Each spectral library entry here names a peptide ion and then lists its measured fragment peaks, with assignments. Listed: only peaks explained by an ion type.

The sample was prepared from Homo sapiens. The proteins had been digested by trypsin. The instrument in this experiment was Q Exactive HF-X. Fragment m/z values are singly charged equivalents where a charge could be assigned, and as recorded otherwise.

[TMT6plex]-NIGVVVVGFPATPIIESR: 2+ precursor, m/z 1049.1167
102.055 = 4% [imm(E)]
120.081 = 15% [imm(F)]
158.092 = 6% [y1-NH3+]
169.097 = 7% [internal PA]
175.119 = 25% [y1+]
183.149 = 7% [internal PI-CO]
199.107 = 3% [internal TP]
211.144 = 14% [internal PI]
230.170 = 100% [whole tag]
243.133 = 3% [internal IE]
245.124 = 6% [y2-NH3+]
252.134 = 6% [internal PAT-H2O]
262.151 = 42% [y2+]
270.145 = 7% [internal PAT]
316.218 = 16% [a1+]
324.228 = 6% [internal PII]
344.213 = 87% [b1+]
355.233 = 3% [internal GVVV]
373.181 = 3% [y3-H2O+]
391.194 = 2% [y3+]
429.302 = 28% [a2+]
453.270 = 6% [internal PIIE]
457.297 = 38% [b2+]
480.280 = 5% [internal PATPI]
504.276 = 7% [y4+]
514.318 = 67% [b3+]
585.391 = 26% [a4+]
596.359 = 4% [b4-NH3+]
613.386 = 79% [b4+]
684.458 = 10% [a5+]
697.385 = 6% [y6-NH3+]
712.455 = 68% [b5+]
714.413 = 16% [y6+]
783.529 = 5% [a6+]
797.448 = 4% [y7-H2O+]
811.523 = 54% [b6+]
815.463 = 4% [y7+]
886.499 = 5% [y8+]
910.593 = 29% [b7+]
966.529 = 8% [y9-NH3+]
967.612 = 26% [b8+]
983.551 = 43% [y9+]
1040.604 = 7% [precursor-NH3++]
1086.680 = 8% [a9+]
1114.677 = 15% [b9+]
1130.616 = 10% [y10+]
1187.641 = 58% [y11+]
1286.711 = 42% [y12+]
1385.775 = 29% [y13+]
1484.846 = 31% [y14+]
1583.908 = 5% [y15+]
1640.934 = 40% [y16+]
1754.013 = 11% [y17+]
2097.233 = 91% [precursor+]
Probability correct: 0.99

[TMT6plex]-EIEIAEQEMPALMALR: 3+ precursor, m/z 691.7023
101.071 = 13% [imm(Q)]
102.055 = 19% [imm(E)]
104.053 = 9% [imm(M)]
141.102 = 7% [internal PA-CO]
157.133 = 3% [internal IA-CO]
158.092 = 2% [y1-NH3+]
169.097 = 16% [internal PA]
173.092 = 4% [internal AE-CO]
175.119 = 20% [y1+]
185.129 = 3% [internal IA]
201.087 = 14% [internal AE]
230.114 = 4% [internal EQ-CO]
230.170 = 15% [whole tag]
240.098 = 22% [internal EQ-H2O]
258.109 = 19% [internal EQ]
271.176 = 4% [y2-NH3+]
282.181 = 15% [internal PAL]
288.203 = 3% [y2+]
300.138 = 3% [internal MPA]
316.169 = 6% [internal ALM]
329.145 = 3% [internal AEQ]
331.218 = 2% [a1+]
359.213 = 14% [b1+]
359.239 = 5% [y3+]
413.222 = 6% [internal MPAL]
444.302 = 3% [a2+]
472.297 = 13% [b2+]
473.254 = 2% [y4-NH3+]
484.259 = 7% [internal PALMA]
490.281 = 11% [y4+]
573.344 = 6% [a3+]
597.344 = 2% [internal PALMAL]
601.340 = 74% [b3+]
603.365 = 13% [y5+]
674.402 = 13% [y6+]
686.429 = 7% [a4+]
714.424 = 64% [b4+]
754.428 = 4% [y7-NH3+]
757.467 = 2% [a5+]
771.455 = 100% [y7+]
785.461 = 62% [b5+]
886.509 = 4% [a6+]
902.495 = 19% [y8+]
914.505 = 28% [b6+]
1031.538 = 14% [y9+]
1042.562 = 8% [b7+]
1159.597 = 4% [y10+]
1171.604 = 10% [b8+]
Probability correct: 0.99